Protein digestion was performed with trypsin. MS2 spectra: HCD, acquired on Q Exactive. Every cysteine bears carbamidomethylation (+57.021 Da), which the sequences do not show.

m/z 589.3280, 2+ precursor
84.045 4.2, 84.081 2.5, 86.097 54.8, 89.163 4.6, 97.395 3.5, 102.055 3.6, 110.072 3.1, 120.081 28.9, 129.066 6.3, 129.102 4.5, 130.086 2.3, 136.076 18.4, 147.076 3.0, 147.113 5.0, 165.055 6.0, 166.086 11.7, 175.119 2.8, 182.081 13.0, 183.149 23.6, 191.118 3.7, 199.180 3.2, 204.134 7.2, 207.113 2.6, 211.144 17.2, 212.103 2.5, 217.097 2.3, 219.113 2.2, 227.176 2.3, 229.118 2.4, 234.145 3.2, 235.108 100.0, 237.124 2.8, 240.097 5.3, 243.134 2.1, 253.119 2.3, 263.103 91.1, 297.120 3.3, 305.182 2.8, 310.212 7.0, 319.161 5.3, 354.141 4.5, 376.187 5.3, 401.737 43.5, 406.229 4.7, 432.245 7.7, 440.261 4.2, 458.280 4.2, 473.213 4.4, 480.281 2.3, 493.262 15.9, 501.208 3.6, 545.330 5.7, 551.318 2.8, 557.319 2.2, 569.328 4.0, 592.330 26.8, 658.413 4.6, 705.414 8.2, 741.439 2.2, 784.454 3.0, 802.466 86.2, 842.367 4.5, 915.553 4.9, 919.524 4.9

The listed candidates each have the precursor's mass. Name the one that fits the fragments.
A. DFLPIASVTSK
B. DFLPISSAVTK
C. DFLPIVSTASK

The peptide is DFLPIVSTASK (C). The b and y ion matches total 10 for A, 9 for B and 13 for C.

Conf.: near certain, 99%
Labelled peaks: 235.108 (a(2)), 263.103 (b(2)), 802.466 (y(8)), 86.097 (imm. L/I), 401.737 (y(8)²⁺), 120.081 (imm. F), 592.330 (y(6)), 183.149 (LP-CO internal), 211.144 (LP internal), 493.262 (y(5)), 705.414 (y(7)), 310.212 (PIV internal), 376.187 (b(3)), 147.113 (y(1)), 915.553 (y(9)), 406.229 (y(4)), 129.102 (y(1)-H2O), 458.280 (y(9)²⁺), 569.328 (PIVSTA internal), 234.145 (y(2)), 784.454 (y(8)-H2O), 305.182 (y(3)), 84.081 (imm. K-NH3), 130.086 (y(1)-NH3)